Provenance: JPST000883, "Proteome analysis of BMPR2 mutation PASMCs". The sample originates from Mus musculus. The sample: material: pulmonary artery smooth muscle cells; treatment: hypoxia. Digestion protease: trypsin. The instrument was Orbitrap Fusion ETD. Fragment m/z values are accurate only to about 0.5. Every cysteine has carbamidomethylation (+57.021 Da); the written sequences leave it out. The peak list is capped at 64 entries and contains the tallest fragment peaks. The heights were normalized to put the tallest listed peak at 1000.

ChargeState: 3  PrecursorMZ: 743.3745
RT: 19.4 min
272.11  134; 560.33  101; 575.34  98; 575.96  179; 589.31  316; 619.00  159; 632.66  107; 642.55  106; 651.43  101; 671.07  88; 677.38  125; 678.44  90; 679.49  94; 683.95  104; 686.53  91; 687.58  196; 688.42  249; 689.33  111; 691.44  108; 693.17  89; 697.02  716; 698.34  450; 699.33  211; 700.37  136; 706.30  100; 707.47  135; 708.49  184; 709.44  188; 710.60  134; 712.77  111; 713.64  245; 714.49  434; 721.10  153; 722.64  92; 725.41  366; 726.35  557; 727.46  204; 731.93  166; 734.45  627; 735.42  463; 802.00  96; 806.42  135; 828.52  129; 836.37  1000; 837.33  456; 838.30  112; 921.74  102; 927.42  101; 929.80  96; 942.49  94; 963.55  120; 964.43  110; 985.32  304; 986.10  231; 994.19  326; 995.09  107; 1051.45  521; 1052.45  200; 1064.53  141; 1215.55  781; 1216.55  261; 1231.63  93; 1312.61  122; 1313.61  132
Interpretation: LKQQQVSDHISQPYGSEQR - confident
Chemical formula: C94H150N30O33 | Calculated monoisotopic mass: 2227.0982 Da | Error: +1.6 ppm | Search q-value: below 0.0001 | Species: Mus musculus | Neutral mass: 2227.102 Da
Ions assigned:
589.31: b10++
651.43: y11++
697.02: b12++
707.47: b6-H2O
725.41: b6
802.00: y14++
836.37: y7
837.33: y7 iso1
927.42: b8
929.80: y16++
963.55: b17++
994.19: y17++
1051.45: y9
1052.45: y9 iso1
1064.53: b9